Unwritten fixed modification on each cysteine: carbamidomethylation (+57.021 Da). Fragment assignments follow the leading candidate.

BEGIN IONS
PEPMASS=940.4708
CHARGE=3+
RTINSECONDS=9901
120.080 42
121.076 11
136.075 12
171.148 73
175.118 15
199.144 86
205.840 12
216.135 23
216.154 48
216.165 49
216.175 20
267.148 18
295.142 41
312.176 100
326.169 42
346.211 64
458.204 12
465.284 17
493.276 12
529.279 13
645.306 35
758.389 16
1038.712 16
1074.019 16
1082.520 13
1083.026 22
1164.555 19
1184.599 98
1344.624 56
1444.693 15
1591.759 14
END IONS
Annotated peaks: 175.118 -> y1 +R; 312.176 -> y2 +H; 645.306 -> y5 +AFD; 758.389 -> y6 +L; 1184.599 -> y10; 1344.624 -> y11 +C; 1082.520 -> y18++; 199.144 -> b2 +VV; 346.211 -> b3 +F; 493.276 -> b4 +F; 1074.019 -> y18-NH3++; 171.148 -> a2; 465.284 -> a4; 267.148 -> int FF-CO; 295.142 -> int FF; 326.169 -> int PLD; 458.204 -> int FFY; 120.080 -> imm. F; 136.075 -> imm. Y; 1083.026 -> y18++ iso1
Matches:
- VVFFYPLDFTFVCPSEILAFDHR: fairly high
Modified residues: only the fixed ones; Theoretical neutral mass: 2818.3829 Da; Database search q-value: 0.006; Observed mass: 2818.391 Da; Termini: one end was not made by the enzyme; Residues the ladder does not order: P6-V12, P14-I17, A19-D21

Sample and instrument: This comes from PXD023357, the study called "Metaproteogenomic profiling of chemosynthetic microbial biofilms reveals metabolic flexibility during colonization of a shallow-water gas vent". Experimental condition: organism: microbial mat metagenome (Epsilon- and Gammaproteobacteria); material: filamentous microbial biofilm; setting: shallow-water marine gas vent, about 3 m depth; extract: total protein, Laemmli buffer and urea, in-gel trypsin digest; method: label-free nanoLC-MS/MS, C18, Q Exactive HF, data-dependent acquisition. Proteins were cut into peptides with trypsin.